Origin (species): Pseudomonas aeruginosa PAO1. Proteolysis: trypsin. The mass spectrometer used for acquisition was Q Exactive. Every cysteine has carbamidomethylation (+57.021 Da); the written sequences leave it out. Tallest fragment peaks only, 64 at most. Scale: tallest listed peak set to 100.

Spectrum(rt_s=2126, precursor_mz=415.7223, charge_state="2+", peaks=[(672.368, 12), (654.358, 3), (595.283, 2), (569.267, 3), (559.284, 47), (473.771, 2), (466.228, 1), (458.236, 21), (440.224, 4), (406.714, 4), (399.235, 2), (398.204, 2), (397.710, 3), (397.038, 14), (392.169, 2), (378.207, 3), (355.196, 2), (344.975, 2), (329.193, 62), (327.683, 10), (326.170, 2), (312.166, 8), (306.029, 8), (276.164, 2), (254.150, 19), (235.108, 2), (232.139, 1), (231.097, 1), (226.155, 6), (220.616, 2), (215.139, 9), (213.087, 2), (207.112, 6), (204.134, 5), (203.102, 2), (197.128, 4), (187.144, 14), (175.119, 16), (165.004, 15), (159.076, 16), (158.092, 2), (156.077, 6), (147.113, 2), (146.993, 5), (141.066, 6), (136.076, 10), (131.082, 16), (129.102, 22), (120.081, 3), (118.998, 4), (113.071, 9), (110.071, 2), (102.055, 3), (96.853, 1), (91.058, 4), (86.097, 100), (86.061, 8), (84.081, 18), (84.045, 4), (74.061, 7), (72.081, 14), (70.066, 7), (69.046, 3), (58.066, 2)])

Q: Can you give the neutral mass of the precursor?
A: Multiplying (m/z − 1.00728) by 2 gives a neutral mass of 829.430 Da.

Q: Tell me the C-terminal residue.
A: R = arginine.

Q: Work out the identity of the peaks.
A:
70.066 immonium P
74.061 immonium T
84.045 immonium E-H2O
86.097 immonium L/I
102.055 immonium E
131.082 a2
141.066 b2-H2O
158.092 y1-NH3
159.076 b2
175.119 y1
187.144 int(TL-CO)
197.128 int(TL-H2O)
203.102 int(TE-CO)
213.087 int(TE-H2O)
215.139 int(TL)
220.616 y4-H2O++
231.097 int(TE)
232.139 y2
254.150 b3-H2O
312.166 y3-NH3
327.683 y6-H2O++
329.193 y3
355.196 b4-H2O
378.207 y7-H2O++
406.714 prec-H2O++
440.224 y4-H2O
458.236 y4
559.284 y5
654.358 y6-H2O
672.368 y6

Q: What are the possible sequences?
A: GTLTEPGR
P(correct): 0.99

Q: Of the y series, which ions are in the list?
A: y1, y2, y3, y4, y5 and y6.

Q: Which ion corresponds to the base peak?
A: Peak at m/z 86.097, assigned immonium L/I: the immonium ion of leucine or isoleucine.

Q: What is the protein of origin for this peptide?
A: Glutamine--tRNA ligase (glnS, Q9I2U8), residues 136 to 143.

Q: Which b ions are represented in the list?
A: b2.